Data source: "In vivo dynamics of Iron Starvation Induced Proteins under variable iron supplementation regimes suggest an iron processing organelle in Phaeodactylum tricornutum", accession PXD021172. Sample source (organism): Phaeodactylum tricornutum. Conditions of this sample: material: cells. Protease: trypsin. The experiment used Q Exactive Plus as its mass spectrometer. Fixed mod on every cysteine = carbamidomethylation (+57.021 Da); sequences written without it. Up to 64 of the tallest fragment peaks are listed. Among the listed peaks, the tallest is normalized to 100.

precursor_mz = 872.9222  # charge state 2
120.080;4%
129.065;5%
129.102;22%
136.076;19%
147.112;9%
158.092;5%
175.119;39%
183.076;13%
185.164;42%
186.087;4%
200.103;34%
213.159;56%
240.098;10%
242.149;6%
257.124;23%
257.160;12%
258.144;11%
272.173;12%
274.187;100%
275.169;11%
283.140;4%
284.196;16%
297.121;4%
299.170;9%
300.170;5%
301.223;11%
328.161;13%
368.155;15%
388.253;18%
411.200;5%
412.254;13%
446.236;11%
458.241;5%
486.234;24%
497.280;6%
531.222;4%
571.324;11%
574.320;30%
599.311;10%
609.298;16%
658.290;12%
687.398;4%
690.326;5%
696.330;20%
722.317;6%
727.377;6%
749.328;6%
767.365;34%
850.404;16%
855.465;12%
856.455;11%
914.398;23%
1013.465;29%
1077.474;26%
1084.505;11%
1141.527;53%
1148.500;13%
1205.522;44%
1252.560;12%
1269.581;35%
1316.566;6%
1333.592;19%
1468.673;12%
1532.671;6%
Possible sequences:
* LVAQQGAYM(ox)ASYGDVR, confident, 99%
Calculated monoisotopic mass: 1743.8250 Da
Bond coverage: 13 of 15
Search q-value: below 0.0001
Taxon: Phaeodactylum tricornutum
What each peak is: 129.065 GA internal | 136.076 immonium Y | 158.092 y1-NH3 | 175.119 y1 | 185.164 a2 | 186.087 QG internal | 200.103 AQ internal | 213.159 b2 | 257.124 QQ internal | 257.160 y2-NH3 | 274.187 y2 | 284.196 b3 | 299.170 VAQ internal | 328.161 AQQ internal | 412.254 b4 | 446.236 y4 | 609.298 y5 | 658.290 y12-H2O++ | 696.330 y6 | 722.317 y13-H2O++ | 767.365 y7 | 850.404 y8-CH4SO | 914.398 y8 | 1013.465 y9-CH4SO | 1077.474 y9 | 1084.505 y10-CH4SO | 1141.527 y11-CH4SO | 1148.500 y10 | 1205.522 y11 | 1269.581 y12-CH4SO | 1316.566 y12-NH3 | 1333.592 y12 | 1468.673 y14-CH4SO | 1532.671 y14